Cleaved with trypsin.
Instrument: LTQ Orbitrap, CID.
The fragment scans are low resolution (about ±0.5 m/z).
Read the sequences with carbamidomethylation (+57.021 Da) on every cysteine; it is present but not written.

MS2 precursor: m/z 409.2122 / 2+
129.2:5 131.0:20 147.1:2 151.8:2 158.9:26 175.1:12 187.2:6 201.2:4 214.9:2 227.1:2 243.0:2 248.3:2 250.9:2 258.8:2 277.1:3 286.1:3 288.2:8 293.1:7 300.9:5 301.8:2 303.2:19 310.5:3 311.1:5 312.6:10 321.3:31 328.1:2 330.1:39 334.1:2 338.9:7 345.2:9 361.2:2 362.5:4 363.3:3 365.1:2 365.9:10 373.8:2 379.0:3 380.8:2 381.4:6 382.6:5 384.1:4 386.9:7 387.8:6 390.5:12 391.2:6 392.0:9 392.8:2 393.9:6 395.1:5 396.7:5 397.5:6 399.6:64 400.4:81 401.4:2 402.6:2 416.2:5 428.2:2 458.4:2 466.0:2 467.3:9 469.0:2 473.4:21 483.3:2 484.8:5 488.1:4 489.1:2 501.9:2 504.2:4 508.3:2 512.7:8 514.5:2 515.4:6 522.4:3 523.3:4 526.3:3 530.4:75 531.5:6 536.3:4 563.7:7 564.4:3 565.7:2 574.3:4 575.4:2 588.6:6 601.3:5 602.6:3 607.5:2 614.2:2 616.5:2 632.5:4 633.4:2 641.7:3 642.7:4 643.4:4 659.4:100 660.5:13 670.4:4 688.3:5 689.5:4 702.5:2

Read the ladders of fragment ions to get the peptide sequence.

With a charge of 2+, the precursor at m/z 409.2122 amounts to 816.410 Da as a neutral molecule.

y series | from C-terminus | start H2O + H+ (19.018):
y1 175.1: +156.1 = R
y2 303.2: +128.1 = K/Q
y3 416.2: +113.0 = L/I
y4 473.4: +57.2 = G
y5 530.4: +57.0 = G
y6 659.4: +129.0 = E
Intact peptide (MH+) less the final y ion: 158.0 = tentatively A + S, or G + T, order unknown

Start at 1.007 (a proton) and follow the b series from the N-terminus:
b? 288.2: +287.2 = tentatively M + R, or T + W, order unknown
b? 345.2: +57.0 = G
b? 643.4: +298.2 = residues not identified by this step
What is left from the last b ion to MH+ less water: 156.0 = R

Reading, N- to C-terminus: {158.0}EGGL(K/Q)R (unresolved stretches are given as masses). Any L could be I.

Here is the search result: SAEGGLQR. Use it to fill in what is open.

- SA: calculated 158.069, observed 158.0
Its calculated mass is 816.409 Da, and the precursor gives 816.410.

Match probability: 99%
Peak annotations: 131.0 = a2 | 175.1 = y1 | 288.2 = b3 | 303.2 = y2 | 321.3 = y6-H2O 2+ | 330.1 = y6 2+ | 345.2 = b4 | 365.9 = y7 2+ | 400.4 = p-H2O 2+ | 416.2 = y3 | 473.4 = y4 | 530.4 = y5 | 531.5 = y5 isotope | 643.4 = b7 | 659.4 = y6 | 660.5 = y6 isotope